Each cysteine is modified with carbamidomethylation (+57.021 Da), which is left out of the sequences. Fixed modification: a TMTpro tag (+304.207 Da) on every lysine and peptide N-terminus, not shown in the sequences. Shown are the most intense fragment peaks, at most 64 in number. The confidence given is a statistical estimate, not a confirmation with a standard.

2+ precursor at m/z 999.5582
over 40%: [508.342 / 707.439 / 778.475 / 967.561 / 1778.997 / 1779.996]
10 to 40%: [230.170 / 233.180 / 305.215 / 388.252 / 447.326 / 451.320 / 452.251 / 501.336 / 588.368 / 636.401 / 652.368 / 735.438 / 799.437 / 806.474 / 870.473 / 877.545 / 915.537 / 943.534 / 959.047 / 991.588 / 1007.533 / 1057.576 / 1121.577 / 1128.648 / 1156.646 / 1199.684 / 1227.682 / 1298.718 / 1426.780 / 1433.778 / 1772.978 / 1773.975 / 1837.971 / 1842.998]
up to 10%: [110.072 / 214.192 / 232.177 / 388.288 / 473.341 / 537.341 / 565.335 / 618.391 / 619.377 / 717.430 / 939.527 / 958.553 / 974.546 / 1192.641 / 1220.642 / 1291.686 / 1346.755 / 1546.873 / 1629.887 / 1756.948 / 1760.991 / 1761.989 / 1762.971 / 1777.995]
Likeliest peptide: M(+15.99)ISFAHNVAAQGK
Reliability: 99%
Elemental formula: C76[13C]14H146N20[15N]4O24S | Precursor error: +0.2 ppm | Share of listed intensity explained: 69% | Bonds covered: 12 of 12 | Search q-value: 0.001 | Protein match: Rab GDP dissociation inhibitor beta (GDI2, P50395) | Protein positions: 336-348 | Species: Homo sapiens | Specificity: one end was not made by the enzyme | Residues the ladder does not order: none
Matched peaks: immonium H = 110.072, intact tag = 305.215, y1 = 451.320, b1 = 452.251, b2-CH4SO = 501.336, y2 = 508.342, a2 = 537.341, b2 = 565.335, b3-CH4SO = 588.368, y3-H2O = 618.391, y3-NH3 = 619.377, y3 = 636.401, b3 = 652.368, y4 = 707.439, b4-CH4SO = 735.438, y5 = 778.475, b4 = 799.437, b5-CH4SO = 806.474, b5 = 870.473, y6 = 877.545, b6-CH4SO = 943.534, precursor-CH4SO++ = 967.561, y7 = 991.588, b6 = 1007.533, b7-CH4SO = 1057.576, b7 = 1121.577, y8 = 1128.648, b8-CH4SO = 1156.646, y9 = 1199.684, b8 = 1220.642, b9-CH4SO = 1227.682, b9 = 1291.686, b10-CH4SO = 1298.718, y10 = 1346.755, b11-CH4SO = 1426.780, y11 = 1433.778, y12 = 1546.873

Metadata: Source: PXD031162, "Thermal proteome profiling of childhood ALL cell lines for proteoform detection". Sample species: Homo sapiens. Proteins were digested with trypsin. Setup: Q Exactive HF, HCD.